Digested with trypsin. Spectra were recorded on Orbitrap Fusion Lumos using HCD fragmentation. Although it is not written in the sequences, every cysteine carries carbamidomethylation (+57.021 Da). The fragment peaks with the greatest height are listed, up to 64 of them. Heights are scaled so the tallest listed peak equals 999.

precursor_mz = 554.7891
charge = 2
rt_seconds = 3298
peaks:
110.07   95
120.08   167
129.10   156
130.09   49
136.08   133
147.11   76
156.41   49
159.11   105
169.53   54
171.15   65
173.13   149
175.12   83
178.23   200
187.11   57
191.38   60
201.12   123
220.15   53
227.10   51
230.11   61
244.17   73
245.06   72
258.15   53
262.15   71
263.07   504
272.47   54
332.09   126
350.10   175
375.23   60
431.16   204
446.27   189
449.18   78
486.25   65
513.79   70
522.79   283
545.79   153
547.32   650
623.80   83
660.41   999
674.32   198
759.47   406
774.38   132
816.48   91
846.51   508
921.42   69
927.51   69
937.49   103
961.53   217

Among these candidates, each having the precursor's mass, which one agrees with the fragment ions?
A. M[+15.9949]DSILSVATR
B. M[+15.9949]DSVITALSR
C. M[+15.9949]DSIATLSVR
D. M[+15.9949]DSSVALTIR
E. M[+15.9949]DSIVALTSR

Best fit: B
Matching the b and y ions to the spectrum gives 7 for A, 12 for B, 6 for C, 6 for D and 8 for E.

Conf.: near certain
Assignments: {"159.11": "internal-SV-CO", "173.13": "internal-LS-CO", "175.12": "y1", "187.11": "internal-SV", "201.12": "internal-LS", "245.06": "b2-H2O", "262.15": "y2", "263.07": "b2", "332.09": "b3-H2O", "350.10": "b3", "375.23": "y3", "431.16": "b4-H2O", "446.27": "y4", "449.18": "b4", "522.79": "prec-CH4SO++", "545.79": "prec-H2O++", "547.32": "y5", "660.41": "y6", "759.47": "y7", "846.51": "y8", "961.53": "y9"}